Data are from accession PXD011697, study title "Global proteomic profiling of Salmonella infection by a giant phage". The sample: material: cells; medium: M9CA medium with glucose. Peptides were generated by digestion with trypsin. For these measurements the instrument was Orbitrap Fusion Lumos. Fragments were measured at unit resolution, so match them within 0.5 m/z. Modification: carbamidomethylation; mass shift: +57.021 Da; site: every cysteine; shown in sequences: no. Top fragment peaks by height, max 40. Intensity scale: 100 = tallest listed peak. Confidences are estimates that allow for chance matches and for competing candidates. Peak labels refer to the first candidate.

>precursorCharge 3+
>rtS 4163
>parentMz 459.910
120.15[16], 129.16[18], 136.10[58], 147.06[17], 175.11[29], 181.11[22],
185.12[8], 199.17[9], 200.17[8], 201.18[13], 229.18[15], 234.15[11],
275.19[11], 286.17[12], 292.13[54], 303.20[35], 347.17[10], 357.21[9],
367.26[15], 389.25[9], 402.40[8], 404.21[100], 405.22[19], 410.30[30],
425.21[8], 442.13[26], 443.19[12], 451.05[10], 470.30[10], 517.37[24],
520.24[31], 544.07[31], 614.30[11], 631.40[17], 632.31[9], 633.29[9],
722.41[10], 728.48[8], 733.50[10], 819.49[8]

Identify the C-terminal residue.
R, arginine.

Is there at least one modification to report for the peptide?
None.

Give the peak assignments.
ion	m/z
y1 +R	175.11
y2 +Q	303.20
y3 +T	404.21
y4 +L	517.37
y5 +N	631.40
y9^2	544.07
b2 +YQ	292.13
b4 +ID	520.24
y2-NH3	286.17
y5-NH3	614.30
b2-NH3	275.19
Y immonium	136.10
y5 13C	632.31

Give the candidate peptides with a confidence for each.
#1 YQIDINNLTQR, probability 99%

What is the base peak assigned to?
m/z 404.21 is y3: the last 3 residues (TQR), charge 1+.